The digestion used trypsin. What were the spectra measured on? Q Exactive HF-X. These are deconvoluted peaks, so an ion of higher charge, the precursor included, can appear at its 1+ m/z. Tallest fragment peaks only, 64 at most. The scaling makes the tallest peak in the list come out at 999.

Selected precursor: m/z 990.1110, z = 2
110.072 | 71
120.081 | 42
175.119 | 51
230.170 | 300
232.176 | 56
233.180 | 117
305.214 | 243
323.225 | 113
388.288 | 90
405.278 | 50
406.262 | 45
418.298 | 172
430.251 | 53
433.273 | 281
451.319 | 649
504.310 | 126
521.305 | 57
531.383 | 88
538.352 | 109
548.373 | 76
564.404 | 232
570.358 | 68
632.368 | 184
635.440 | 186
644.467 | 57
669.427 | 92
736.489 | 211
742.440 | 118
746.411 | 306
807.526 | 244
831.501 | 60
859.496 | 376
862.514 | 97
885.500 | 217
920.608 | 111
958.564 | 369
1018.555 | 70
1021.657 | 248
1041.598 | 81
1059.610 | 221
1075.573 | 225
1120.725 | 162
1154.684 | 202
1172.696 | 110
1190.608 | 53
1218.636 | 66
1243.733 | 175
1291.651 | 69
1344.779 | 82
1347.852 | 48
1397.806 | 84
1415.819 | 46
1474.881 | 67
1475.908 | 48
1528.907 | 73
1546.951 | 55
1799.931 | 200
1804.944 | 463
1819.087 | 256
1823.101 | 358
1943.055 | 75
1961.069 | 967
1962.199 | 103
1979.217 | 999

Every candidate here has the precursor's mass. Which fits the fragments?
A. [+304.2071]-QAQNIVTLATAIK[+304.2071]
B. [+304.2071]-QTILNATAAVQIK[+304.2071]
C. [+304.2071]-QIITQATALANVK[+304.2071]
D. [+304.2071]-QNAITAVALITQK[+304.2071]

A - [+304.2071]-QAQNIVTLATAIK[+304.2071].

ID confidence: confident
What each peak is: 1979.217 [precursor], 451.319 [y1], 859.496 [b5], 958.564 [b6], 746.411 [b4], 433.273 [b1], 1021.657 [y7], 807.526 [y5], 305.214 [intact tag], 564.404 [y2], 1059.610 [b7], 736.489 [y4], 1154.684 [b8-H2O], 635.440 [y3], 632.368 [b3], 1243.733 [b9], 1120.725 [y8], 504.310 [b2], 920.608 [y6], 1172.696 [b8], 1397.806 [b11-H2O], 1344.779 [b10], 1041.598 [b7-H2O], 1528.907 [b12], 831.501 [a5], 1546.951 [y12], 405.278 [a1], 1347.852 [y10], 1475.908 [y11], 1415.819 [b11]